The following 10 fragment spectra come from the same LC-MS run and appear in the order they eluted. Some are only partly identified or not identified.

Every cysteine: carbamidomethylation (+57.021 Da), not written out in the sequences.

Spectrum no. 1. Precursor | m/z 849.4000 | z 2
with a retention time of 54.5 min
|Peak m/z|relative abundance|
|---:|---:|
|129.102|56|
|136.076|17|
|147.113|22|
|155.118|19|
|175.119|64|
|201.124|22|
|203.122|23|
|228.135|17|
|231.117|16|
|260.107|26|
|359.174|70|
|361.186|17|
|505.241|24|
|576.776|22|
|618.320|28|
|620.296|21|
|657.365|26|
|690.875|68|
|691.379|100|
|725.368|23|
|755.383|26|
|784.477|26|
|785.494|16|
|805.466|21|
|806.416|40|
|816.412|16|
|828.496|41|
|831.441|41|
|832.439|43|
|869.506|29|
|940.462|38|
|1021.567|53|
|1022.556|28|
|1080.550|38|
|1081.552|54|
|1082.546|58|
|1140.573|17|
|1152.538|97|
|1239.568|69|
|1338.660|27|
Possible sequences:
1. VMQVSPDGQHLASGDR isolated at M+1 - very likely, 90%
Mods: none; Share of listed intensity explained: 36%; Backbone bonds with an ion: 9 of 15; Measured neutral mass: 1696.785 Da (M+1 peak)
Assigned peaks: 175.12: y1; 203.12: a2; 231.12: b2; 359.17: b3; 505.24: y5; 576.78: y11++; 618.32: y6; 620.30: y12++; 755.38: y7; 940.46: y9; 1152.54: y11; 1239.57: y12; 1338.66: y13

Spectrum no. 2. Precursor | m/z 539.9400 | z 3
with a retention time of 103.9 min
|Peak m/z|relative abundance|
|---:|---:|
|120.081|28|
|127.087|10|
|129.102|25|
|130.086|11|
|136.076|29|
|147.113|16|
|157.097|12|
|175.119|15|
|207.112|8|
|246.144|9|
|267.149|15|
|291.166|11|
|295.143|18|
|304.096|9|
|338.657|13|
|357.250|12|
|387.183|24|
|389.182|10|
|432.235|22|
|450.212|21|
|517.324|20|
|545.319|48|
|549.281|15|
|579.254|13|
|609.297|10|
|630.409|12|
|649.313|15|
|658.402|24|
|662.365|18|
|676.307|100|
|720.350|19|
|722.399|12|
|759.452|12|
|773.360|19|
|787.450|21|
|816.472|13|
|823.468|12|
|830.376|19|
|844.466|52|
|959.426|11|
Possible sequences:
1. RFQLLEGPPESMGR isolated at M+1 - very likely, 90%
Mods: none; Share of listed intensity explained: 62%; Backbone bonds with an ion: 9 of 13; Measured neutral mass: 1616.798 Da (M+1 peak)
Assigned peaks: 120.08: immonium F; 175.12: y1; 338.66: y6++; 387.18: y7++; 432.24: b3; 450.21: y4; 517.32: a4; 545.32: b4; 579.25: y5; 630.41: a5; 658.40: b5; 676.31: y6; 759.45: a6; 773.36: y7; 787.45: b6; 816.47: a7; 830.38: y8; 844.47: b7; 959.43: y9

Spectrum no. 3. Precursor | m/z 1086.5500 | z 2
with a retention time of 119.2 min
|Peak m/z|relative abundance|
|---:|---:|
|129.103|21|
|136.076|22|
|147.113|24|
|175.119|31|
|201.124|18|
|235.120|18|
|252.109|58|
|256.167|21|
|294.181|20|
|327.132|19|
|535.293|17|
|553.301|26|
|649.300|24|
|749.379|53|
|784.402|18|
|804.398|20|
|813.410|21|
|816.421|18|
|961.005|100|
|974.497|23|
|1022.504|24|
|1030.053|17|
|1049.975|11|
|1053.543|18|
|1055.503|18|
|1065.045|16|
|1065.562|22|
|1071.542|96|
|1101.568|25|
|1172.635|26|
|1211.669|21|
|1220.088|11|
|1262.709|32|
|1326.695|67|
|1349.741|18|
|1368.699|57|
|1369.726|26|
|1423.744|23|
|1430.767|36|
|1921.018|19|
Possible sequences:
1. (carb)-AHPPVTSAPLSPPQPNDLYK - very likely, 90%
Mods: carbamylation on the N-terminus; Precursor mass error: -7.2 ppm; Share of listed intensity explained: 57%; Backbone bonds with an ion: 6 of 19; Measured neutral mass: 2171.085 Da
Assigned peaks: 129.10: y1-H2O; 136.08: immonium Y; 147.11: y1; 201.12: VT internal; 235.12: HP internal; 252.11: b2; 294.18: PPV internal; 327.13: PND internal; 553.30: PPVTSA internal; 749.38: y6; 804.40: b8; 961.01: y18++; 974.50: y8; 1053.54: y9-H2O; 1071.54: y9; 1101.57: b11; 1368.70: y12; 1423.74: b14; 1921.02: y18

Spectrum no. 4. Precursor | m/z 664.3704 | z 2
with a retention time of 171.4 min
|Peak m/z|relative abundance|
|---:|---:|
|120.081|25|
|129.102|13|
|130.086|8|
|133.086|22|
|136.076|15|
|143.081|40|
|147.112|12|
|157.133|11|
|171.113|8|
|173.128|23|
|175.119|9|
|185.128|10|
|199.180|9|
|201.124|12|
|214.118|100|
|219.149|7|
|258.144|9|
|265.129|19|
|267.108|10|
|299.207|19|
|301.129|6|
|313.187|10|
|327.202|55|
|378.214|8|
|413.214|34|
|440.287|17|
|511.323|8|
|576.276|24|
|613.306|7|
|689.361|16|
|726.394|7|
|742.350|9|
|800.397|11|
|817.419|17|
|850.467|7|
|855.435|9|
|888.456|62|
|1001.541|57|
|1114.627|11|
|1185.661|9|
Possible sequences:
1. (carb)-VAILAQLYHEK - near certain, 99%
Mods: carbamylation on the N-terminus; Precursor mass error: -2.5 ppm; Share of listed intensity explained: 76%; Backbone bonds with an ion: 9 of 10; Measured neutral mass: 1326.726 Da
Assigned peaks: 129.10: y1-H2O; 130.09: y1-NH3; 136.08: immonium Y; 143.08: b1; 147.11: y1; 157.13: AI-CO internal; 185.13: AI internal; 214.12: b2; 258.14: y2-H2O; 267.11: HE internal; 299.21: a3; 301.13: YH internal; 313.19: LAQ internal; 327.20: b3; 413.21: y3; 440.29: b4; 511.32: b5; 576.28: y4; 689.36: y5; 800.40: y6-NH3; 817.42: y6; 888.46: y7; 1001.54: y8; 1114.63: y9; 1185.66: y10

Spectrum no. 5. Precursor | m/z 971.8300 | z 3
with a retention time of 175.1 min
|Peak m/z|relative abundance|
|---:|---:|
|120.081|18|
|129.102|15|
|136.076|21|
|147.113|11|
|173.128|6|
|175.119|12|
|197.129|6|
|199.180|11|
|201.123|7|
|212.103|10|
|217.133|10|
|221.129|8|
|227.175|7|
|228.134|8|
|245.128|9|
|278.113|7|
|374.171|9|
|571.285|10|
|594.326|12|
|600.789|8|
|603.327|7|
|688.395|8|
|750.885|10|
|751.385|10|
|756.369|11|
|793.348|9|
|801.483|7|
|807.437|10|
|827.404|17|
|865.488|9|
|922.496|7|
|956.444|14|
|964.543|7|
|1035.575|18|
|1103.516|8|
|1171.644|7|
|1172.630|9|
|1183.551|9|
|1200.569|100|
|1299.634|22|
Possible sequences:
1. NPTDKPVIGISTYNIVPFEAGQYFNK isolated at M+1 - very likely, 90%
Mods: none; Share of listed intensity explained: 81%; Backbone bonds with an ion: 13 of 25; Measured neutral mass: 2912.468 Da (M+1 peak)
Assigned peaks: 120.08: immonium F; 129.10: y1-H2O; 136.08: immonium Y; 147.11: y1; 173.13: IS-CO internal; 197.13: PV internal; 201.12: IS internal; 212.10: b2; 217.13: PF-CO internal; 228.13: NI internal; 245.13: PF internal; 278.11: YN internal; 374.17: PFE internal; 571.29: y4; 600.79: y10++; 603.33: b12-H2O++; 750.89: b14++; 751.39: b14++ iso1; 756.37: y6; 807.44: b15++; 827.40: y7; 865.49: b8; 922.50: b9; 956.44: y8; 1035.58: b10; 1103.52: y9; 1183.55: y10-NH3; 1200.57: y10; 1299.63: y11

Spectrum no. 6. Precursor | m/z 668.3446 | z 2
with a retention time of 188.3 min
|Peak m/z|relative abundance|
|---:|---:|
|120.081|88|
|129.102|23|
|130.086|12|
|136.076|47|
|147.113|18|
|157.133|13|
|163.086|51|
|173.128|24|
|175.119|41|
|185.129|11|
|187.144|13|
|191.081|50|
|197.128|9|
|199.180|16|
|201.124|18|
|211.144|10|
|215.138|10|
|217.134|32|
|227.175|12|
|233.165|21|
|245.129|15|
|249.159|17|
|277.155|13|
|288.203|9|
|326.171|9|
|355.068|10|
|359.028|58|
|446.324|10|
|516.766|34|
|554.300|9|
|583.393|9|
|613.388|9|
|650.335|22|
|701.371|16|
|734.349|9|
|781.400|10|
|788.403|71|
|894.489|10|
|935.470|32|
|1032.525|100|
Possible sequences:
1. (carb)-FLPFSFEHIR - near certain, 99%
Mods: carbamylation on the N-terminus; Precursor mass error: -1.9 ppm; Share of listed intensity explained: 56%; Backbone bonds with an ion: 8 of 9; Measured neutral mass: 1334.675 Da
Assigned peaks: 120.08: immonium F; 163.09: a1; 175.12: y1; 191.08: b1; 211.14: LP internal; 217.13: PF-CO internal; 245.13: PF internal; 288.20: y2; 516.77: y8++; 554.30: y4; 701.37: y5; 788.40: y6; 935.47: y7; 1032.53: y8

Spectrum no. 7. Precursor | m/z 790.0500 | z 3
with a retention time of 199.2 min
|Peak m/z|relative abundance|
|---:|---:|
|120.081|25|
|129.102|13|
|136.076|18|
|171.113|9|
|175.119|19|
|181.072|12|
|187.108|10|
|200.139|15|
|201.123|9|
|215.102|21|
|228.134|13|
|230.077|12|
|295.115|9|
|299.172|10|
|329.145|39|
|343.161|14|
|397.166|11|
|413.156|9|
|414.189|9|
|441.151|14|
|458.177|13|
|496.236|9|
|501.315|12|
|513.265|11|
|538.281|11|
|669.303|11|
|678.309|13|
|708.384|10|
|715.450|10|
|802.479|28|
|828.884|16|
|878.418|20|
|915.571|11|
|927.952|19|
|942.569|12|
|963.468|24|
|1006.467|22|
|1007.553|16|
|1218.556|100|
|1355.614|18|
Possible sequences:
1. VDNLAVVMGLHPDYFTSFWR isolated at M+1 - likely, 80%
2. VDN(deam)LAVVMGLHPDYFTSFWR - long shot, 10%
The 1 Da shift has two readings: isotope or deamidation.
Measured neutral mass: 2367.128 Da (M+1 peak)
Assigned peaks for the leading candidate: 120.08: immonium F; 136.08: immonium Y; 171.11: AV internal; 175.12: y1; 187.11: a2; 200.14: NL-CO internal; 215.10: b2; 228.13: NL internal; 230.08: DN internal; 299.17: NLA internal; 329.15: b3; 343.16: DNL internal; 496.24: b5-NH3; 513.27: b5; 669.30: y10-H2O++; 678.31: y10++; 828.88: y13++; 878.42: y14++; 927.95: y15++; 963.47: y16++; 1218.56: y9; 1355.61: y10

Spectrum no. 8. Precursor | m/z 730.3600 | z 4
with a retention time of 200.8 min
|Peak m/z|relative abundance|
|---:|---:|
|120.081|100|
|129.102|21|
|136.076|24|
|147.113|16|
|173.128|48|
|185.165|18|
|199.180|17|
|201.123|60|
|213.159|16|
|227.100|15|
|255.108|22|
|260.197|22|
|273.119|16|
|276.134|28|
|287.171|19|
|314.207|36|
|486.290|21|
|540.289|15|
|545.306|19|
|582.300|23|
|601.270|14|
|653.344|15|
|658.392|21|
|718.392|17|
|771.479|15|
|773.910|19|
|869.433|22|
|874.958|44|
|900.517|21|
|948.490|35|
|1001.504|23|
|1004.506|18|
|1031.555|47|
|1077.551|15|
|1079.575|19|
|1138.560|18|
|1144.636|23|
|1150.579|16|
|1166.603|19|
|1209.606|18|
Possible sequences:
1. (carb)-AGTFQAFEQFGQQLLAHGHYASPEIK - very likely, 90%
Mods: carbamylation on the N-terminus; Precursor mass error: -1.3 ppm; Share of listed intensity explained: 48%; Backbone bonds with an ion: 11 of 25; Measured neutral mass: 2917.411 Da
Assigned peaks: 120.08: immonium F; 129.10: y1-H2O; 136.08: immonium Y; 147.11: y1; 255.11: b3-H2O; 260.20: y2; 273.12: b3; 276.13: FQ internal; 486.29: y4; 601.27: b6-H2O; 718.39: y13++; 773.91: y14-NH3++; 874.96: y16++; 948.49: y17++; 1001.50: y9; 1138.56: y10; 1150.58: y20++; 1209.61: y11

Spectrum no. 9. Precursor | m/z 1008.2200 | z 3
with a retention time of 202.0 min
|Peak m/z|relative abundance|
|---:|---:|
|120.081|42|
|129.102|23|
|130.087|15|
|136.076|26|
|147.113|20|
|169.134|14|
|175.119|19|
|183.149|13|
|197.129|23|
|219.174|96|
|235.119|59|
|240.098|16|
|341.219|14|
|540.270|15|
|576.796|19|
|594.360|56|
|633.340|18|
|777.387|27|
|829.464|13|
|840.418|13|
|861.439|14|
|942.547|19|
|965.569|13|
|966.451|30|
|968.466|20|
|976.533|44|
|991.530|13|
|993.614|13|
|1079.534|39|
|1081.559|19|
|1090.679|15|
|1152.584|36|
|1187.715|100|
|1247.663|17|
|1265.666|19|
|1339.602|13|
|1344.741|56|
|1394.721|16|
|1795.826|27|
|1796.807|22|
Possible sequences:
1. HPTLEGWFLALEQQALPPHTLSPVLVK isolated at M+1 - very likely, 90%
Mods: none; Share of listed intensity explained: 51%; Backbone bonds with an ion: 11 of 26; Measured neutral mass: 3021.638 Da (M+1 peak)
Assigned peaks: 120.08: immonium F; 129.10: y1-H2O; 130.09: y1-NH3; 147.11: y1; 169.13: PV-CO internal; 197.13: PV internal; 235.12: b2; 576.80: b10++; 594.36: y11++; 633.34: b11++; 861.44: b15++; 968.47: b8; 993.61: y9; 1081.56: b9; 1090.68: y10; 1152.58: b10; 1187.72: y11; 1247.66: b11-H2O; 1265.67: b11; 1394.72: b12

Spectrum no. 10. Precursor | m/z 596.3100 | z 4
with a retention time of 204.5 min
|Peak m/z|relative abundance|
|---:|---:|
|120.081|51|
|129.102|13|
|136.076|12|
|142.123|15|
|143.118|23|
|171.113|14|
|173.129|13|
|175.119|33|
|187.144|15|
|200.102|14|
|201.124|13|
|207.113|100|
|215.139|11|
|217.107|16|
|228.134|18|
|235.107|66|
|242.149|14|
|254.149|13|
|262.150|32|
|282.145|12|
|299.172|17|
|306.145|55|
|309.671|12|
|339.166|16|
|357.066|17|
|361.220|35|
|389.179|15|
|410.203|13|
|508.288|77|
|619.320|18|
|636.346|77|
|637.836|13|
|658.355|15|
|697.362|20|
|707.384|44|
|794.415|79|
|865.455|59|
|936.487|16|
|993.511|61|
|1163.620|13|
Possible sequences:
1. SFAVGTLAETIQ(deam)GLGAASAQFVSR - very likely, 90%
2. SFAVGTLAETIQGLGAASAQFVSR isolated at M+1 - long shot, 5%
The 1 Da shift has two readings: isotope or deamidation.
Mods: deamidation on Q12; Precursor mass error: -4.9 ppm; Share of listed intensity explained: 83%; Backbone bonds with an ion: 13 of 23; Measured neutral mass: 2381.211 Da
Assigned peaks for the leading candidate: 120.08: immonium F; 143.12: AV-CO internal; 171.11: AV internal; 175.12: y1; 187.14: TL-CO internal; 200.10: AQ internal; 207.11: a2; 215.14: TL internal; 228.13: AVG internal; 235.11: b2; 242.15: LGA internal; 262.15: y2; 299.17: GLGA internal; 306.15: b3; 309.67: y5-H2O++; 361.22: y3; 508.29: y4; 619.32: y5-NH3; 636.35: y5; 658.36: b7-H2O; 707.38: y6; 794.42: y7; 865.46: y8; 936.49: y9; 993.51: y10; 1163.62: y12

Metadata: Taxonomy: Homo sapiens. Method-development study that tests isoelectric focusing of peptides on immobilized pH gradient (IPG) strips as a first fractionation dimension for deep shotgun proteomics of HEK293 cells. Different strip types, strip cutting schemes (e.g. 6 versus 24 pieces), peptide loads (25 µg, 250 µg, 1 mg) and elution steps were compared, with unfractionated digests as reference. Sample details: run type: fraction series; strain: HEK293; material: cells; dose: 250 µg peptide; fraction: 04. Digestion was done with trypsin. Fragmented using HCD.